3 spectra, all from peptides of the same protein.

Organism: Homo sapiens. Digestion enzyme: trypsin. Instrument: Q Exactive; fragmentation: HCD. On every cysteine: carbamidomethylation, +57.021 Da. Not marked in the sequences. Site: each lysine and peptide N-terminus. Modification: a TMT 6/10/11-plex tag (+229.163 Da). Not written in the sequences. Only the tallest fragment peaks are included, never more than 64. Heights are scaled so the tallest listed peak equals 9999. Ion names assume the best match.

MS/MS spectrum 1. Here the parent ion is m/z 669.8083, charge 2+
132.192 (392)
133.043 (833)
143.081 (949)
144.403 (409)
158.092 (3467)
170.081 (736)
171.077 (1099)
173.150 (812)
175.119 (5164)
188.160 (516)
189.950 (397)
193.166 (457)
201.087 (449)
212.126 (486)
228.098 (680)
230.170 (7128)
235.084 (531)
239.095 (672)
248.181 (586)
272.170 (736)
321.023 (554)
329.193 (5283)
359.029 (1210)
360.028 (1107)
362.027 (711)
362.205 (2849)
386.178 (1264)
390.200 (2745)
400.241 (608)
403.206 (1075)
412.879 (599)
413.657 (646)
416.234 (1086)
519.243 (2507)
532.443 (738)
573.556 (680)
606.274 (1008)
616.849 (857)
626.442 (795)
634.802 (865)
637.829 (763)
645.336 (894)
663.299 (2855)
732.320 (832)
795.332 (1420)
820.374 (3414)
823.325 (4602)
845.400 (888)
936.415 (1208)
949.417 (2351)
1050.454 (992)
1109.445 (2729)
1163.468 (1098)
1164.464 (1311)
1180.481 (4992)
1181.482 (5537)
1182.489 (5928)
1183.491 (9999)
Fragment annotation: C(cam) immonium 133.043 | y(1)-NH3 158.092 | y(1) 175.119 | cleaved tag 230.170 | a(1) 362.205 | y(4)-NH3 386.178 | b(1) 390.200 | y(4) 403.206 | b(2) 519.243 | b(3) 606.274 | b(4) 663.299 | a(5) 795.332 | y(8) 820.374 | b(5) 823.325 | b(6) 936.415 | y(9) 949.417 | b(7) 1050.454
Candidates:
1. CESGCLNGGR, 0.99

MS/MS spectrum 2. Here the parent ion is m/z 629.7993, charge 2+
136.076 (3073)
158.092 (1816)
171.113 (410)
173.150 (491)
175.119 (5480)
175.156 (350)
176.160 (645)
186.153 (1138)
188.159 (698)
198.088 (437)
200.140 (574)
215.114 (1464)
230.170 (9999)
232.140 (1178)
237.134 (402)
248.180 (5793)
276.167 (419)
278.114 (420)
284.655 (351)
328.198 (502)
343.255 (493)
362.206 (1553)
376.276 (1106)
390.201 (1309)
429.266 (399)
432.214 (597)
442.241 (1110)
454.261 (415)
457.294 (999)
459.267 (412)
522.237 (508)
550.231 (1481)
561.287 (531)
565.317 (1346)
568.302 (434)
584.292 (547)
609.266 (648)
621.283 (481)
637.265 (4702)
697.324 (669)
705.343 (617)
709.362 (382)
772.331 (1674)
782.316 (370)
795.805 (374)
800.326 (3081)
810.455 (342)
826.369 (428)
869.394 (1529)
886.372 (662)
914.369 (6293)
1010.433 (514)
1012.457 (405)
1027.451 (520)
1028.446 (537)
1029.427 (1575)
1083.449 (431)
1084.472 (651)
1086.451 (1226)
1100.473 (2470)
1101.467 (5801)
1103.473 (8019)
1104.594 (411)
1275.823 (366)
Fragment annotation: Y immonium 136.076 | y(1)-NH3 158.092 | int(IG) 171.113 | y(1) 175.119 | y(2)-NH3 215.114 | cleaved tag 230.170 | y(2) 232.140 | int(YN) 278.114 | y(3)-NH3 328.198 | a(1) 362.206 | b(1) 390.201 | y(4)-NH3 442.241 | y(4) 459.267 | a(2) 522.237 | b(2) 550.231 | a(3) 609.266 | precursor-NH3(2+) 621.283 | b(3) 637.265 | y(6) 709.362 | a(4) 772.331 | b(4)-H2O 782.316 | b(4) 800.326 | y(7) 869.394 | a(5) 886.372 | b(5) 914.369 | b(6)-NH3 1010.433 | b(6) 1027.451 | b(6) M+1 1028.446 | b(7) 1084.472
Candidates:
1. CCSYNIGR, 0.99

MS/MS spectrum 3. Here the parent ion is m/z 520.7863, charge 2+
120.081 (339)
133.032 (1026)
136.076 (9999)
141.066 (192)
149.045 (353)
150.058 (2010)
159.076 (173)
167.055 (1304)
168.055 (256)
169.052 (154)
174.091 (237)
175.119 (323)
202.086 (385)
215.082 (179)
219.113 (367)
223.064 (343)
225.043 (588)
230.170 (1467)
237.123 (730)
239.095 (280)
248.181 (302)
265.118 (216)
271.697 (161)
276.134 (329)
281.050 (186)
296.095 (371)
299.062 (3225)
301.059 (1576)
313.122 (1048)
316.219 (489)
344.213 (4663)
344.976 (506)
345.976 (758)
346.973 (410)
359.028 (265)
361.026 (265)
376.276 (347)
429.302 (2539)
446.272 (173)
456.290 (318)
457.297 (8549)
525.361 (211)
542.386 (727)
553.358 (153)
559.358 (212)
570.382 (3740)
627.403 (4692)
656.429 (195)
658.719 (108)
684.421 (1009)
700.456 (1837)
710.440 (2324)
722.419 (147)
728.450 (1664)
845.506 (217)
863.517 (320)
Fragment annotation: Y immonium 136.076 | int(GT-H2O) 141.066 | y(1) 150.058 | int(GT) 159.076 | cleaved tag 230.170 | int(TY-CO) 237.123 | int(TY) 265.118 | y(2) 313.122 | a(1) 316.219 | b(1) 344.213 | a(2) 429.302 | b(2) 457.297 | a(3) 542.386 | b(3)-NH3 553.358 | b(3) 570.382 | b(4) 627.403 | a(5) 700.456 | b(5)-H2O 710.440 | b(5) 728.450
Candidates:
1. NLIGTYM, 0.99

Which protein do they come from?
Fibrillin-1 (FBN1, P35555).